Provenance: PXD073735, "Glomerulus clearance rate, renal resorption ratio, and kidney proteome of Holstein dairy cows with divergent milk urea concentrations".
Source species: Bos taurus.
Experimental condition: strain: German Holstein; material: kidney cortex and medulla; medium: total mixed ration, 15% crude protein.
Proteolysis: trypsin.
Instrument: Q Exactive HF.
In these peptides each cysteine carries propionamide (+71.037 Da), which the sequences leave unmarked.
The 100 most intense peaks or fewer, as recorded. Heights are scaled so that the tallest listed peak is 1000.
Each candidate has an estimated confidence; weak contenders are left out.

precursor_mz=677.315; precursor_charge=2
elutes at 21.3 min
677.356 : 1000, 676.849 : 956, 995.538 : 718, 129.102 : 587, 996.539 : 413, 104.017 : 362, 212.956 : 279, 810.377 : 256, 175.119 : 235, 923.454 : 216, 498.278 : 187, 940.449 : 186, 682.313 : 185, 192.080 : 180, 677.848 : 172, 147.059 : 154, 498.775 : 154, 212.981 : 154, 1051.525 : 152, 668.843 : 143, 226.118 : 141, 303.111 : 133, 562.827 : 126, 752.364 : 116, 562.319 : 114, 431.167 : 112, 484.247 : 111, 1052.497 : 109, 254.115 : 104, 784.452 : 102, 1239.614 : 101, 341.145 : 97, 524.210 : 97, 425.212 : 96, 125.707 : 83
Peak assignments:
a1	147.059
y1	175.119
b2	303.111
y3	425.212
b3	431.167
y5	682.313
y6	810.377
y7	923.454
y8	1051.525
Best hit: CQQLQQEYSR
Match confidence: 0.99
Modified residues: only the fixed ones
Formula: C55H88N18O20S
Monoisotopic mass: 1352.6143 Da
Share of listed intensity explained: 18%
Bond coverage: 6 of 9
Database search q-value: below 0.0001
Organism: Bos taurus
Residues the ladder does not order: C1-Q2, Q6-E7, Y8-S9